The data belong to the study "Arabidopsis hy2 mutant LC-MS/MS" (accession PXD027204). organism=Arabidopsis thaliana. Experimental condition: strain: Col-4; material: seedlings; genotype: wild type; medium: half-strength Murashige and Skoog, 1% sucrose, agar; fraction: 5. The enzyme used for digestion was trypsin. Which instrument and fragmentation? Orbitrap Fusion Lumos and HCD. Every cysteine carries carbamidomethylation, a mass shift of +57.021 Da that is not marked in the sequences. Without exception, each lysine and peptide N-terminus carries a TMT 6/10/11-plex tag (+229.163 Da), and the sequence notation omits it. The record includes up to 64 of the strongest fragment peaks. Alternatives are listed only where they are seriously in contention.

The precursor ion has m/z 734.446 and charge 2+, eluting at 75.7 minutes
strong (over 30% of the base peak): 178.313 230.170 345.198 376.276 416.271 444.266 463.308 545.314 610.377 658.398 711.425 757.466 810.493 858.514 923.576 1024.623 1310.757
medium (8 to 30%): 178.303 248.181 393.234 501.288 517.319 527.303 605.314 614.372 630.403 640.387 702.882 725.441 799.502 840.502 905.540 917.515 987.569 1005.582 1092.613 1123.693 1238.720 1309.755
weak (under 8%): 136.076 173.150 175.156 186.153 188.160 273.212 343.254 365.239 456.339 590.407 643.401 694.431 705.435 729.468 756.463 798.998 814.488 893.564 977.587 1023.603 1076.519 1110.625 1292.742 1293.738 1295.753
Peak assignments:
230.170: cleaved tag
345.198: b1
376.276: y1
416.271: a2
444.266: b2
463.308: y2
517.319: a3
527.303: b3-18
545.314: b3
610.377: y3
630.403: a4
640.387: b4-18
658.398: b4
711.425: y4
725.441: prec-18^2+
729.468: a5
757.466: b5
810.493: y5
840.502: b6-18
858.514: b6
923.576: y6
977.587: a7
987.569: b7-18
1005.582: b7
1024.623: y7
1092.613: b8
1123.693: y8
Top hit: DVTIVTFSK, probability 0.99
Theoretical neutral mass: 1466.8750 Da
Share of listed intensity explained: 72%
Cleavages seen: 8 of 8
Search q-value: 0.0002
Precursor neutral mass: 1466.877 Da
Residues the ladder does not order: none